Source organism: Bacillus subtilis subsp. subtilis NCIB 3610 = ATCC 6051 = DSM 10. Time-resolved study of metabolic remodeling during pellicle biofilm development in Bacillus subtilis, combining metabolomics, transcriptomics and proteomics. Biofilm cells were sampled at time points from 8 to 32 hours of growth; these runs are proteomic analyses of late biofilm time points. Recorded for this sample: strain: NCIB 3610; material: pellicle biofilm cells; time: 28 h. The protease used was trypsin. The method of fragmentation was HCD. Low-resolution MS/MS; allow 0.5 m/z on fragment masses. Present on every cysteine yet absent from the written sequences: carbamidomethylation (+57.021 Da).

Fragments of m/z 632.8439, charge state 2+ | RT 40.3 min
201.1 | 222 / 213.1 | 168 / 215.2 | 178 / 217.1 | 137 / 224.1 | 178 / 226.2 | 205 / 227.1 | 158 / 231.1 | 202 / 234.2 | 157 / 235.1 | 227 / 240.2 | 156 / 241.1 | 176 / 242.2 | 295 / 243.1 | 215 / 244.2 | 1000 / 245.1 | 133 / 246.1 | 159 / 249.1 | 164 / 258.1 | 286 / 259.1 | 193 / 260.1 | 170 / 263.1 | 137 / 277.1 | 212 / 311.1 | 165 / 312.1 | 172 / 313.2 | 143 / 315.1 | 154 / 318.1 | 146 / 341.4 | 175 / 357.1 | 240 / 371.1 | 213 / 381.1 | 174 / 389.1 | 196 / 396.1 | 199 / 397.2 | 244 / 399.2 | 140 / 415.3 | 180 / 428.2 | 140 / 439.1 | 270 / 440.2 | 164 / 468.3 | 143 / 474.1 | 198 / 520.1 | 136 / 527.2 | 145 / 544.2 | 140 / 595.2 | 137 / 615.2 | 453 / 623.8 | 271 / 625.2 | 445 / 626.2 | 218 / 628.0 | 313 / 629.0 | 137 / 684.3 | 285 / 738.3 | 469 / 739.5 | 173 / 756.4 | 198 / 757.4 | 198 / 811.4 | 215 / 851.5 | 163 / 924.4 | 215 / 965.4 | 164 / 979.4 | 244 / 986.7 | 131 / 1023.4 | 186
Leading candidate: VAENLLSVYEK, probability 99%
Chemical formula: C57H93N13O19 | Calculated monoisotopic mass: 1263.6711 Da | Precursor error: +1.7 ppm | Share of listed intensity explained: 21% | Bond coverage: 5 of 10 | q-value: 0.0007 | Protein match: Spore coat protein SA (cotSA, P46915) | Organism: Bacillus subtilis | Observed mass: 1263.673 Da
Annotated peaks:
258.1 y2-H2O
396.1 b4-H2O
397.2 b4-NH3
439.1 y3
527.2 b5
623.8 parent-H2O^2
625.2 y5
626.2 y5+i
738.3 y6
851.5 y7
965.4 y8